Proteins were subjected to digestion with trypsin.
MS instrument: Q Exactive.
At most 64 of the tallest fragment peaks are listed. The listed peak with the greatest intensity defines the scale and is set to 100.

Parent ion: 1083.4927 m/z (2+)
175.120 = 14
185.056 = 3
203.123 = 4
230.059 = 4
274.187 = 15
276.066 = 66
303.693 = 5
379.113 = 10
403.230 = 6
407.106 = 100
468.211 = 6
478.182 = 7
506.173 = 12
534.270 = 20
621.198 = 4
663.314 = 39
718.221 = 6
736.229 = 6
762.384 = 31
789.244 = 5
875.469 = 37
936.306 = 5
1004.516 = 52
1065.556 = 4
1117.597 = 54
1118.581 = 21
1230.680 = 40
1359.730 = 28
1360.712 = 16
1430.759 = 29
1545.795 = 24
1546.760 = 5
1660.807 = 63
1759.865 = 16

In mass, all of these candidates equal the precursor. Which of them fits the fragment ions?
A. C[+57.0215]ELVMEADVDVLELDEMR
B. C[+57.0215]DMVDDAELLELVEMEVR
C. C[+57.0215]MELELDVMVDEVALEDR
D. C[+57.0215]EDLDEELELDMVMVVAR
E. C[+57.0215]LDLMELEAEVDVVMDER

(B)
The b and y ion matches total 3 for A, 21 for B, 1 for C, 1 for D and 1 for E.

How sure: confident
Fragment matches: 175.120 -> y1, 274.187 -> y2, 403.230 -> y3, 534.270 -> y4, 663.314 -> y5, 762.384 -> y6, 875.469 -> y7, 1004.516 -> y8, 1117.597 -> y9, 1230.680 -> y10, 1359.730 -> y11, 1430.759 -> y12, 1545.795 -> y13, 1660.807 -> y14, 1759.865 -> y15, 276.066 -> b2, 407.106 -> b3, 506.173 -> b4, 621.198 -> b5, 736.229 -> b6, 936.306 -> b8, 718.221 -> b6-H2O, 789.244 -> b7-H2O, 379.113 -> a3, 478.182 -> a4